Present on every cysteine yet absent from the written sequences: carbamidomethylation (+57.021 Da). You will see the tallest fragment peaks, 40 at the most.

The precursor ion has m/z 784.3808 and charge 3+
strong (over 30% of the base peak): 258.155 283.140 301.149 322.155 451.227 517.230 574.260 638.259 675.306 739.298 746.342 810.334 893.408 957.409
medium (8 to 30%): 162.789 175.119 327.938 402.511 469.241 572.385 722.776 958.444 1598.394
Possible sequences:
  NSVISVAPSPTNNLFATGSGDM(+15.99)R - probable, 90%
Modified residues: oxidation on M22 | Elemental formula: C98H159N29O36S | Calculated mass: 2350.1223 Da | Mass error: -0.7 ppm | Matched intensity: 72% | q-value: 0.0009 | Protein: Transcriptional repressor Tup1 N-terminal domain-containing protein (ASPBRDRAFT_77492, A0A1L9UC97) | Residues: 557-579 | Organism: Aspergillus brasiliensis | Precursor neutral mass: 2350.121 Da | Order not fixed by the main ion series: N1-V3, I4-L14, G18-D21
Labelled peaks: 301.15 = b3, 810.33 = y8, 957.41 = y9, 746.34 = y8-CH4SO, 893.41 = y9-CH4SO, 322.16 = y2, 283.14 = b3-H2O, 739.30 = y7, 638.26 = y6, 675.31 = y7-CH4SO, 258.16 = y2-CH4SO, 574.26 = y6-CH4SO, 175.12 = y1

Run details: Sample: Aspergillus brasiliensis CBS 101740. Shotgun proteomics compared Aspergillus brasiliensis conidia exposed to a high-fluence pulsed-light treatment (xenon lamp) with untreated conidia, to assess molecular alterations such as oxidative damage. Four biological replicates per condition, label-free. Sample details: strain: CBS 101740; material: conidia; treatment: untreated control; dose: 0 J/cm2. The proteins were cleaved with trypsin. The instrument used was Q Exactive HF.